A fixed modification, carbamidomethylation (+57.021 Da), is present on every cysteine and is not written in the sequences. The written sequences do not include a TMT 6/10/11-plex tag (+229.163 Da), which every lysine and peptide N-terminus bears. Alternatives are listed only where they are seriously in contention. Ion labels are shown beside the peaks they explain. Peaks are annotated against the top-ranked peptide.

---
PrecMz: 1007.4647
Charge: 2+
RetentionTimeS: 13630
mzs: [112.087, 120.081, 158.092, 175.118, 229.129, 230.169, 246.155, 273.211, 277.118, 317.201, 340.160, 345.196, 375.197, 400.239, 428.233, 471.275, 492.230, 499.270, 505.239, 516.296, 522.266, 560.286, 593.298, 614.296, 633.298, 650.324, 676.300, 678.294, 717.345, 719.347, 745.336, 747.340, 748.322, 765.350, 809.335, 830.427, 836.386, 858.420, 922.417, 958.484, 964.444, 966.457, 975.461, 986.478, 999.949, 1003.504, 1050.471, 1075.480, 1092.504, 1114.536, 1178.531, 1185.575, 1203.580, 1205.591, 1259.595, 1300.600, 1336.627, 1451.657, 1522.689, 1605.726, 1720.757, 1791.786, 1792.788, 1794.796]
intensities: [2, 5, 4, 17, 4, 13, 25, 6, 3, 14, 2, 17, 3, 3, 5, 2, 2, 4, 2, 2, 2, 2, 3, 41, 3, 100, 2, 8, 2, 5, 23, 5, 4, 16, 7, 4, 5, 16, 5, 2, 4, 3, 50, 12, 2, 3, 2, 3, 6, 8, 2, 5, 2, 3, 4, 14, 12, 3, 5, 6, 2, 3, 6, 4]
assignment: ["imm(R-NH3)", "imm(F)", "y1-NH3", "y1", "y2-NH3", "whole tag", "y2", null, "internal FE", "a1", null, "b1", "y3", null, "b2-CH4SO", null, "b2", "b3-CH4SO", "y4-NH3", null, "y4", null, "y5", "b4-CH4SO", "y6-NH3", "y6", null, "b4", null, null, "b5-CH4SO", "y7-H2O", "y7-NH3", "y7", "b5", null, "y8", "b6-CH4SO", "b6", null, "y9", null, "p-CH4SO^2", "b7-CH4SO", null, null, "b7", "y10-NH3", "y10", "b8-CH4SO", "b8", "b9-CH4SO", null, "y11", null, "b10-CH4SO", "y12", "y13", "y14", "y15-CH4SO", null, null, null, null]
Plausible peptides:
1) DM(+15.99)ADMIQQAN(+0.98)GAFEAR: high
Elemental formula: C80[13C]4H133N22[15N]O30S2 | Theoretical neutral mass: 2012.9135 Da | Matched intensity: 89% | Protein match: Outer dynein arm protein 1 (ODA1, A8JF70) | Residues: 187-202 | Taxon: Chlamydomonas reinhardtii | Residues the ladder does not order: none

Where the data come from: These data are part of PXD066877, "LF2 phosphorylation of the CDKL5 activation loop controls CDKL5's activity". Derived from Chlamydomonas reinhardtii. Sample conditions: method: TMT 6-plex, Q Exactive Plus. Protein digestion was performed with trypsin. Method used for fragmentation: HCD.